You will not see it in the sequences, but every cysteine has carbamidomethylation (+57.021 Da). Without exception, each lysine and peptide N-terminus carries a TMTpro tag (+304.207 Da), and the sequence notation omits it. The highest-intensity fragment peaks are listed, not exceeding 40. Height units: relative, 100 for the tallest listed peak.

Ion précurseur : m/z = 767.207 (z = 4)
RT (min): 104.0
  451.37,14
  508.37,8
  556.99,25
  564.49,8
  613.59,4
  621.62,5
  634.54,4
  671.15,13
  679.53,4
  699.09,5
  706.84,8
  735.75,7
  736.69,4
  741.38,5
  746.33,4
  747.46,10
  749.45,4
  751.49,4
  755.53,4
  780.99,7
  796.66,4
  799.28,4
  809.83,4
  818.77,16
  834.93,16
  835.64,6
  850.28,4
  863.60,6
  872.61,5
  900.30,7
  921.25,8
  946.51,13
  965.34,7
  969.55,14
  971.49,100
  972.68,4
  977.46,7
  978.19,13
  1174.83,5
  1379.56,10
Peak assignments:
mz,ion
451.37,y1
564.49,y2
679.53,y3
634.54,y6++
699.09,y7++
799.28,y9++
863.60,y10++
921.25,y11++
977.46,y12++
556.99,b4++
613.59,b5++
671.15,b6++
835.64,b9++
900.30,b10++
978.19,b12++
834.93,b14+++
Top candidate: KIFDIDEAEEGVKDLK, probability 0.99
Cleavages seen: 10 of 15; Neutral mass: 3064.799 Da; Order not fixed by the main ion series: K1-D4, A8-E9, G11-V12

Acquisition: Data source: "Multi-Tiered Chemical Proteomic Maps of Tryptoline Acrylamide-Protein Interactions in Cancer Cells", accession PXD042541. Material from Homo sapiens was analysed. Sample details: strain: Ramos; material: cells. Protease: trypsin. Fragmentation by CID. Low-resolution MS/MS; allow 0.5 m/z on fragment masses.